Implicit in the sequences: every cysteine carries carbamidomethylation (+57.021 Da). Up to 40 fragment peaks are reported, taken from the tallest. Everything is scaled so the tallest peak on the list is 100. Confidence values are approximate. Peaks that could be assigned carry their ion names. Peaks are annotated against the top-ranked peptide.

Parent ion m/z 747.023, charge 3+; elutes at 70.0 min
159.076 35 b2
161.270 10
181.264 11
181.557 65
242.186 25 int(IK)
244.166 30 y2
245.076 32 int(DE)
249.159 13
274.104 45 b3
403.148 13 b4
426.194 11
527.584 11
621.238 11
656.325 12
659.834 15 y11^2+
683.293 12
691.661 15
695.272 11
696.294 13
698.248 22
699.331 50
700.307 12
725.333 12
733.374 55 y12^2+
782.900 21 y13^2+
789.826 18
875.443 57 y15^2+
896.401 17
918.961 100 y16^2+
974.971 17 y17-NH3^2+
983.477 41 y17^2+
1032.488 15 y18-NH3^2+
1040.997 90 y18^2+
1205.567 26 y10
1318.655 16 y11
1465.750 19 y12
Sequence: SADESGQVFICSQEESIKPK
Certainty: good
Other candidates: nothing close
Molecular formula: C94H151N25O36S
Matched intensity: 67%
Cleavages seen: 9 of 19
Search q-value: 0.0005
Source protein: Eukaryotic translation initiation factor 3 subunit K (Eif3k, Q9DBZ5)
Residues: 180-199
Termini: one end was not made by the enzyme
Order not fixed by the main ion series: S1-A2, G6-Q7, C11-K18, P19-K20

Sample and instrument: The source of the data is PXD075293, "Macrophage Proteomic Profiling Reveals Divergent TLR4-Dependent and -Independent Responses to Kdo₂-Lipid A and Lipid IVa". This one is from Mus musculus. Recorded for this sample: strain: immortalized bone-marrow-derived macrophages (iBMDM); material: cells; genotype: wild type; treatment: Pam3CSK4 priming then transfected Kdo2-lipid A (double stimulation); time: 6 h priming then 24 h transfection. The protein sample was treated with trypsin for digestion. Fragmentation by HCD; spectra measured on LTQ Orbitrap Elite.